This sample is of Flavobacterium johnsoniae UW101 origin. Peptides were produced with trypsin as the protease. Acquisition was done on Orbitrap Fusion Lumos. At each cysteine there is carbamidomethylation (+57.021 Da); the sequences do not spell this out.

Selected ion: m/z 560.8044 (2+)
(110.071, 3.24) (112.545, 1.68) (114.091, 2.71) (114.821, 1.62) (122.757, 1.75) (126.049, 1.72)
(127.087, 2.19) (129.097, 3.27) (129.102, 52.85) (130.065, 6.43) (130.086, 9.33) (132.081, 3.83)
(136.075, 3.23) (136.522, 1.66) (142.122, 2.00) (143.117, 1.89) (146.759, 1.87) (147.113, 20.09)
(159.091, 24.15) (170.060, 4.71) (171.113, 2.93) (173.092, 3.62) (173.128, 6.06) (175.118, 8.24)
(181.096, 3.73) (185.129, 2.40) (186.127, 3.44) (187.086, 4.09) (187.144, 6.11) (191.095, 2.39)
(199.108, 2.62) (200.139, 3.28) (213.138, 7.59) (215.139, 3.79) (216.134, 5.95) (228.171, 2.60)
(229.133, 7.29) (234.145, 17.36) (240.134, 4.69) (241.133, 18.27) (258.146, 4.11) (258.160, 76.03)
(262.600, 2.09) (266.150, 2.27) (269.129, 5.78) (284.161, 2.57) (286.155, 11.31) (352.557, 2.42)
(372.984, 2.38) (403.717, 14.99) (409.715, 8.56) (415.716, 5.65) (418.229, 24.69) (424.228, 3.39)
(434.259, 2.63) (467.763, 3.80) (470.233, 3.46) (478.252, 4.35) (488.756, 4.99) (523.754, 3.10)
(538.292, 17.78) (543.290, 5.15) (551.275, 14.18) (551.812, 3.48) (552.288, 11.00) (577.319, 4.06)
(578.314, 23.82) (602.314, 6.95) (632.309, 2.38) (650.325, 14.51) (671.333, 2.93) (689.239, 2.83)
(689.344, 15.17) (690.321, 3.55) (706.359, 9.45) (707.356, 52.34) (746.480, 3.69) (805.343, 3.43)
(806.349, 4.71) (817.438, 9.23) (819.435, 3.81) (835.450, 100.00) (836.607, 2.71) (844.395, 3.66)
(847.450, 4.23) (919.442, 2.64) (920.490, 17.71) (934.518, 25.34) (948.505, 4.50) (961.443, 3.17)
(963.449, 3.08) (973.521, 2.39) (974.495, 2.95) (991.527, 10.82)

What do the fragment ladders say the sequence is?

The precursor's neutral mass is 1119.594 Da, given m/z 560.8044 and charge 2+.

We read the y series from the C-terminus, starting from water plus a proton (19.018):
y1 147.113: +128.095 = K
y2 234.145: +87.032 = S
y4 434.259: +200.114 = a gap (could be L/I + S, or T + V, in either order)
y6 578.314: +144.055 = a gap (could be G + S, in either order)
y7 707.356: +129.042 = E
y8 835.450: +128.094 = K
y9 934.518: +99.068 = V
What is left from the last y ion to MH+: 186.08 = W

The b ions, taken from the N-terminus, build up from a proton (1.007):
b2 286.155: +285.148 = a gap (could be E + R, or V + W, in either order)
b4 543.290: +257.135 = a gap (could be A + W, or E + K, or R + T, in either order)
b? 974.495: +431.205 = an unread stretch
From the end of the b ladder to the whole peptide (MH+, less water): 128.10 = K

These singly charged ions give only part of the sequence: WVKE{144.055}{200.114}SK.

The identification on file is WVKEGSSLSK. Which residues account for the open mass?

GS accounts for the 144.055 gap (calc. 144.053).
SL accounts for the 200.114 gap (calc. 200.116).
Whole peptide: calculated 1119.592 Da, measured 1119.594.

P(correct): 99%
What each peak is: 147.113 = y1 | 234.145 = y2 | 434.259 = y4 | 578.314 = y6 | 707.356 = y7 | 835.450 = y8 | 418.229 = y8^2+ | 934.518 = y9 | 467.763 = y9^2+ | 286.155 = b2 | 543.290 = b4 | 974.495 = b9 | 129.102 = y1-H2O | 130.086 = y1-NH3 | 216.134 = y2-H2O | 689.344 = y7-H2O | 817.438 = y8-H2O | 409.715 = y8-NH3^2+ | 258.160 = a2 | 552.288 = precursor-NH3^2+ | 228.171 = int. VK | 240.134 = int. KE-H2O | 258.146 = int. KE | 159.091 = Imm-W
Apparently also in the isolation window: KATIEVTTEK, 2+, precursor 560.32. Ions: 200.139 = b2 | 478.252 = y4 | 577.319 = y5 | 706.359 = y6 | 920.490 = y8 | 973.521 = b9 | 991.527 = y9